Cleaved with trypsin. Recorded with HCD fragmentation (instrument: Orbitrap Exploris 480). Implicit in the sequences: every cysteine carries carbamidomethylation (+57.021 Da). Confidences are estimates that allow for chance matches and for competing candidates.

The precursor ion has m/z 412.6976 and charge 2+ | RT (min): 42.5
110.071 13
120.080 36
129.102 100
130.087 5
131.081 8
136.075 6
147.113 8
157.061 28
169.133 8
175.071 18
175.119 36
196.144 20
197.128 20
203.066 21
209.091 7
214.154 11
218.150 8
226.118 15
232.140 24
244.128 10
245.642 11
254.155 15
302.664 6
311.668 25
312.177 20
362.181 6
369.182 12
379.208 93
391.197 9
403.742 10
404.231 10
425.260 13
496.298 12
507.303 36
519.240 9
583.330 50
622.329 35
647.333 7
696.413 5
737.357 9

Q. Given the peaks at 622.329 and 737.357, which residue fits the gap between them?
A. Observed 115.028, residue mass 115.027, matched to aspartate (D).

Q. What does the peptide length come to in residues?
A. 7 residues long.

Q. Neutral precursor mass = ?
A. The neutral mass is 823.381 Da, from (m/z − 1.00728) × 2.

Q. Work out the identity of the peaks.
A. 120.080 immonium F; 175.071 a2; 175.119 y1; 203.066 b2; 232.140 y2; 244.128 int(DK); 245.642 y4-NH3^2; 254.155 y4^2; 302.664 y5-H2O^2; 311.668 y5^2; 362.181 y3-NH3; 369.182 y6^2; 379.208 y3; 391.197 int(DKF); 507.303 y4; 622.329 y5; 737.357 y6

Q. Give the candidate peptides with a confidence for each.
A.
  SDDKFGR: confident, 99%

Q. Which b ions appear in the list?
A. b2.

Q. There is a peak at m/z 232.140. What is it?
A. At m/z 232.140 the ion is y2, which denotes the last 2 residues (GR), charge 1+.